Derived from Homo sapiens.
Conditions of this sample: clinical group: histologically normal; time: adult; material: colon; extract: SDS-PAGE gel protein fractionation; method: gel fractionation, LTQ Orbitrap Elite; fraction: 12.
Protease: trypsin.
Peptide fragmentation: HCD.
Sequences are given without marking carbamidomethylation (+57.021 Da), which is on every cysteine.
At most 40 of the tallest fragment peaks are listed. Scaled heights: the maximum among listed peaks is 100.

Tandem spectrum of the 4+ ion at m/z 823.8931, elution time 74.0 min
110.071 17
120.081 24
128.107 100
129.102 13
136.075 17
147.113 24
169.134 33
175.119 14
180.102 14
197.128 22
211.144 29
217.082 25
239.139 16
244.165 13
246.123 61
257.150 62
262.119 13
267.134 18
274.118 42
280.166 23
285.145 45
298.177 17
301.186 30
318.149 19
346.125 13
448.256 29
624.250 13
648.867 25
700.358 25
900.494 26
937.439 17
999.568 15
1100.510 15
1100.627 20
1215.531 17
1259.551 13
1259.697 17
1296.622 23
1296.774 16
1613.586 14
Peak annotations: y1 +K = 147.113; y3 +PG = 301.186; y4 +F = 448.256; b2 +(+42.01)-LE = 285.145; y1-H2O = 129.102; b2-H2O = 267.134; a1 = 128.107; a2 = 257.150; int. PVT-H2O = 280.166; int. PVT = 298.177; int. ESE = 346.125; imm H = 110.071; imm F = 120.081
Proposed sequence: (+42.01)-LESEETMVLEAHDAQGDVPVTVTVHDFPGK, about even
Measured neutral mass: 3291.543 Da